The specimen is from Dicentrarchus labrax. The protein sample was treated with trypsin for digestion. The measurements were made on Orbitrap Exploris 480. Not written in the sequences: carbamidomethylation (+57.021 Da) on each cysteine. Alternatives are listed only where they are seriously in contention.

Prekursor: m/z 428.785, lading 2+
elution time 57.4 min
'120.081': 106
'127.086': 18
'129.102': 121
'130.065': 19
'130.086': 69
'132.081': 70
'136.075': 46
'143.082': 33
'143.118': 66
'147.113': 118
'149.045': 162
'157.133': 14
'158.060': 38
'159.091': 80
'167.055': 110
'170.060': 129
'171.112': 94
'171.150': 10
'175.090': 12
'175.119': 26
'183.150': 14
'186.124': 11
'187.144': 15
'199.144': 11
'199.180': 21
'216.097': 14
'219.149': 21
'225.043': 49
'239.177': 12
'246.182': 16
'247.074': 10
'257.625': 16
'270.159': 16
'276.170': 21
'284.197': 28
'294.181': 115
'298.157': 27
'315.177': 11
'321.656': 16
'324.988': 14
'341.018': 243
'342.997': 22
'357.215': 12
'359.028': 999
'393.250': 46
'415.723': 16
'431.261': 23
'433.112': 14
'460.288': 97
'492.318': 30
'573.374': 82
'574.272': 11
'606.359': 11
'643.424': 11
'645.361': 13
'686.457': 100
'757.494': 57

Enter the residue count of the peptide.
8 residues long.

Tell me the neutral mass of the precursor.
855.555 Da, i.e. (m/z − 1.00728) × 2.

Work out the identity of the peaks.
- 175.12: y1
- 460.29: y4
- 573.37: y5
- 686.46: y6
- 757.49: y7
- 171.11: b2
- 284.20: b3
- 143.12: a2

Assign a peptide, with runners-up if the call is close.
1. VALLTALR [firm]